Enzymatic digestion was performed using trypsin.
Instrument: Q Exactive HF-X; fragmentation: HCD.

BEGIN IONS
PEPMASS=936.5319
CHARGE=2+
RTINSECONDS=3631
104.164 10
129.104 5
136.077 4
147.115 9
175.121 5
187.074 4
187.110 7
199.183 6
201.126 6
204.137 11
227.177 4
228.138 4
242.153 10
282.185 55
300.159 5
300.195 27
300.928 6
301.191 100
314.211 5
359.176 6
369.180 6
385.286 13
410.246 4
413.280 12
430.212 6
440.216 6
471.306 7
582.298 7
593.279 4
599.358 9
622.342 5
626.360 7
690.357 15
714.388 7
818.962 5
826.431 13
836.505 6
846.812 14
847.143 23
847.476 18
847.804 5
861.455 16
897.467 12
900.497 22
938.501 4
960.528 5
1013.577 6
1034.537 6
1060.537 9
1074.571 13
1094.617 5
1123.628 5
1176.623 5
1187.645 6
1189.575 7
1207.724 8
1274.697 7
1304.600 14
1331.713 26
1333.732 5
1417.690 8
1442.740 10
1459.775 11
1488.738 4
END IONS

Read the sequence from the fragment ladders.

The precursor ion at m/z 936.5319 carries charge 2+, so its neutral mass is 1871.049 Da.

Here is the y series, read from the C-terminus and starting from water plus a proton (19.018):
y1 147.115: +128.097 = K
y2 204.137: +57.022 = G
y3 301.191: +97.054 = P
y(n) 599.358: +298.167 = an open gap
y(n) 714.388: +115.030 = D
y(n) 861.455: +147.067 = F
y(n) 960.528: +99.073 = V
y(n) 1074.571: +114.043 = N
y(n) 1274.697: +200.126 = a gap, perhaps L/I + S, or T + V
y(n) 1331.713: +57.016 = G
y(n) 1459.775: +128.062 = Q
Remaining mass between the last y ion and MH+: 412.28 = an open gap

b series | from N-terminus | start H+ (1.007):
b2 187.110: +186.103 = a gap, perhaps S + V
b3 300.195: +113.085 = L/I
b4 413.280: +113.085 = L/I

Reading, N- to C-terminus: {186.103}LLQG{200.126}NVFD{298.167}PGK (unresolved stretches are given as masses). Leu and Ile weigh the same, so both are written L.

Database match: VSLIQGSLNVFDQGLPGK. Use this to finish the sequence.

- VS: calculated 186.100, observed 186.103
- SL: calculated 200.116, observed 200.126
- QGL: calculated 298.164, observed 298.167
The peptide's calculated mass is 1871.015 Da.

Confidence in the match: 99%
Ion assignments: y1 = 147.115; y2 = 204.137; y3 = 301.191; y6 = 599.358; y7 = 714.388; y8 = 861.455; y9 = 960.528; y10 = 1074.571; y12 = 1274.697; y13 = 1331.713; y14 = 1459.775; b2 = 187.110; b3 = 300.195; b4 = 413.280; y1-H2O = 129.104; y14-NH3 = 1442.740; b3-H2O = 282.185; a4 = 385.286; LI-CO internal = 199.183; SL internal = 201.126; LI internal = 227.177; LN internal = 228.138; IQ internal = 242.153; SLI internal = 314.211